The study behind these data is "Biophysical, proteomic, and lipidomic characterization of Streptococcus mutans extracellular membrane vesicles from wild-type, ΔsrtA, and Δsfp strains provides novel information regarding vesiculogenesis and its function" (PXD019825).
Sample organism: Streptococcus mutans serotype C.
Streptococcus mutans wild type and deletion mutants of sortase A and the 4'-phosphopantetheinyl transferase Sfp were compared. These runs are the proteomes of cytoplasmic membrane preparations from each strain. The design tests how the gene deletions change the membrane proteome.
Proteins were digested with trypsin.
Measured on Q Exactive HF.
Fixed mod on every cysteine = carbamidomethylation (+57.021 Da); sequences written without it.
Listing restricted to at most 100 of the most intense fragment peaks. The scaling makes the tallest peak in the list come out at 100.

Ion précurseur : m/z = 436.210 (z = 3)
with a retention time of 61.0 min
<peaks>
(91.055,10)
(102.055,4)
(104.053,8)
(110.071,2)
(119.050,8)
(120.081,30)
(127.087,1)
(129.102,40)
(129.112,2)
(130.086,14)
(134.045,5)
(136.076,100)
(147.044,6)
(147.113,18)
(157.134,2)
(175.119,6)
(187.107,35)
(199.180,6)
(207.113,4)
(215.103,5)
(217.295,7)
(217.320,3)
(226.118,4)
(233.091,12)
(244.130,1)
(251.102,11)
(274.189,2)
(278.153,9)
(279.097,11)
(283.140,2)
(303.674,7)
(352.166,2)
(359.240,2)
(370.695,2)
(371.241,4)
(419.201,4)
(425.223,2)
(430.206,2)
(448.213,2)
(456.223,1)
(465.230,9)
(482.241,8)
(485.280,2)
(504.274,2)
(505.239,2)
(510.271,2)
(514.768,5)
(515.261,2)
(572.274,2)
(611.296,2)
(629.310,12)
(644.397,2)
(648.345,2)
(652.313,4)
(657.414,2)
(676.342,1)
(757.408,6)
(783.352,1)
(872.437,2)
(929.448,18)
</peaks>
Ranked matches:
  YDVGDKFGFMK (confidence 99%)
Mods: none
Calculated monoisotopic mass: 1305.6064 Da
Backbone bonds with an ion: 10 of 10
Taxon: Streptococcus mutans
Residues the ladder does not order: none
Peak labels:
immonium M	104.053
immonium F	120.081
y1-H2O	129.102
y1-NH3	130.086
immonium Y	136.076
y1	147.113
DV-CO internal	187.107
DV internal	215.103
DK internal	244.130
a2	251.102
y2	278.153
b2	279.097
FGF internal	352.166
y6-NH3++	370.695
y3	425.223
p-H2O+++	430.206
y8-H2O++	456.223
y8++	465.230
y4	482.241
y9++	514.768
y10++	572.274
y5	629.310
y6	757.408
y7	872.437
y8	929.448
Probably mixed in: RFDGSLFNPVR (3+, m/z 436.57): y1 175.119, y2 274.189, y3 371.241, b3 419.201, y4 485.280, b6 676.342